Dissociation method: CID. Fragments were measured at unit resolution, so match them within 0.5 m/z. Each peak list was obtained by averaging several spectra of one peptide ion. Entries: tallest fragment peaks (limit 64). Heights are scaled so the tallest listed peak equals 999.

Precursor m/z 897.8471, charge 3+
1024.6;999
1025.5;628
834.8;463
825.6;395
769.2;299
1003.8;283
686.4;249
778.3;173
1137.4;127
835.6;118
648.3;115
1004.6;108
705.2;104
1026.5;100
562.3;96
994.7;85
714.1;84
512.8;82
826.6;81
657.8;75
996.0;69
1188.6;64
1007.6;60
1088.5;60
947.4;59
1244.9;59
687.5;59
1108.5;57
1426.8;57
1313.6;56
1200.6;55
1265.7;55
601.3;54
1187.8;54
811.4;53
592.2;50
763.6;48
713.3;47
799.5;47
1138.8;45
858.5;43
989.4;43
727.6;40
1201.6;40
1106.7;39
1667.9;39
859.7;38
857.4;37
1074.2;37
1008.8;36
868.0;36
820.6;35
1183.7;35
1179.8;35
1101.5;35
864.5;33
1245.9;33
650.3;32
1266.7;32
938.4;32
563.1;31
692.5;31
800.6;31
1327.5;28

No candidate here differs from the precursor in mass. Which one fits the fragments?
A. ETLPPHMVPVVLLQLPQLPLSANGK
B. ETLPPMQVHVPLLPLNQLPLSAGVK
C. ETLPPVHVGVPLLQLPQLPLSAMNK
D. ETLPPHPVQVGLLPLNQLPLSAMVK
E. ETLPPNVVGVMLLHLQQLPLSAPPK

A. Matched b and y ions per candidate: 22 for A, 1 for B, 0 for C, 4 for D and 2 for E.

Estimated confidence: very strong
Peak annotations: 512.8 y10^2, 648.3 b12-H2O^2, 686.4 y7, 687.5 y7 13C, 705.2 b13-H2O^2, 714.1 b13^2, 769.2 b14-H2O^2, 778.3 b14^2, 799.5 y8, 825.6 b15-H2O^2, 834.8 b15^2, 994.7 b18-H2O^2, 1003.8 b18^2, 1007.6 y10-NH3, 1024.6 y10, 1025.5 y10 13C, 1101.5 b10, 1137.4 y11, 1187.8 b22^2, 1200.6 b11, 1201.6 b11 13C, 1244.9 b23^2, 1265.7 y12, 1266.7 y12 13C, 1313.6 b12, 1426.8 b13, 1667.9 b15